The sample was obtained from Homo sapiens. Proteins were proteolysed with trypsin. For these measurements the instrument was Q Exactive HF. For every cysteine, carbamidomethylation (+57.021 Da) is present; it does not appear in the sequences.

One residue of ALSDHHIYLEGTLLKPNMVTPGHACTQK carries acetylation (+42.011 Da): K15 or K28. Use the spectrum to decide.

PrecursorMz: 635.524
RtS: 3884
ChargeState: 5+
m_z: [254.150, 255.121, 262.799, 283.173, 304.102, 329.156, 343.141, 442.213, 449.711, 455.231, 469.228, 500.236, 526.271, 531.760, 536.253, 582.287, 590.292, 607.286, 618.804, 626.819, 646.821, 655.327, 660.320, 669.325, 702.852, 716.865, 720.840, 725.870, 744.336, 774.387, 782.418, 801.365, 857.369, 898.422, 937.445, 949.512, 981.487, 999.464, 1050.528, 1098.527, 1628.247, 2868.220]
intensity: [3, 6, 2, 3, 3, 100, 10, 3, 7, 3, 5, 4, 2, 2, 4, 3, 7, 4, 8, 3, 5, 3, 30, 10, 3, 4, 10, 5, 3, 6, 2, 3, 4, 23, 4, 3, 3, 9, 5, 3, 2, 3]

The modified site is K15, giving ALSDHHIYLEGTLLK[Acetyl]PNMVTPGHACTQK. The ions y13^2+ at 720.840, y8 at 898.422 and y9 at 999.464 fit K15 and not K28.

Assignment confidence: 0.99
Labelled peaks:
536.253 → y4
607.286 → y5
744.336 → y6
801.365 → y7
898.422 → y8
449.711 → y8^2+
999.464 → y9
500.236 → y9^2+
1098.527 → y10
720.840 → y13^2+
774.387 → b7
937.445 → b8
469.228 → b8^2+
1050.528 → b9
590.292 → b10^2+
618.804 → b11^2+
669.325 → b12^2+
725.870 → b13^2+
782.418 → b14^2+
254.150 → b3-H2O
660.320 → b12-H2O^2+
716.865 → b13-H2O^2+
343.141 → internal PNM
442.213 → internal PNMV